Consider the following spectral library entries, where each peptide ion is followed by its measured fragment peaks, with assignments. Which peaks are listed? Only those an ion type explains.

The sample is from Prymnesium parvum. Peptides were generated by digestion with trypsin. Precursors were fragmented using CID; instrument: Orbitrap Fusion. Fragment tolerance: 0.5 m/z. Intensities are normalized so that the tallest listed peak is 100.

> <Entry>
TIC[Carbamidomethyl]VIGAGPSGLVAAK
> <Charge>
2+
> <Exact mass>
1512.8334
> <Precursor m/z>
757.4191
ProductMz,height,Annotation
289.24,8,y3
375.18,8,b3
388.33,6,y4
456.14,11,b4-H2O
474.19,18,b4
501.29,5,y5
558.31,3,y6
569.31,23,b5-H2O
587.31,22,b5
626.36,8,b6-H2O
644.43,11,b6
650.37,25,y14++
697.41,39,b7-H2O
715.45,41,b7
742.43,48,y8
748.39,40,prec-H2O++
772.39,14,b8
781.37,3,y9-H2O
799.50,85,y9
869.58,3,b9
870.53,27,y10
927.57,100,y11
1040.69,34,y12
1126.58,3,b12
1139.68,7,y13
1225.61,8,b13
1296.70,11,b14
1367.75,11,b15
$$$$
Conf.: very strong, 99%

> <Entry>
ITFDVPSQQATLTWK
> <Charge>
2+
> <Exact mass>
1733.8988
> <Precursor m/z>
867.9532
ProductMz,height,Annotation
333.28,2,y2
362.20,2,b3
434.25,7,y3
477.40,3,b4
530.31,3,y4-NH3
547.28,2,y4
548.37,10,a5
558.35,16,b5-H2O
576.31,20,b5
577.25,5,b5 13C
648.45,4,y5
649.37,2,y5 13C
719.45,3,y6
760.89,3,y13++
858.95,12,prec-H2O++
1062.59,4,y9
1087.59,4,b10
1159.67,100,y10
1160.64,47,y10 13C
1258.74,2,y11
1283.68,2,b12-H2O
1301.65,3,b12
1373.76,5,y12
$$$$
Conf.: very strong, 99%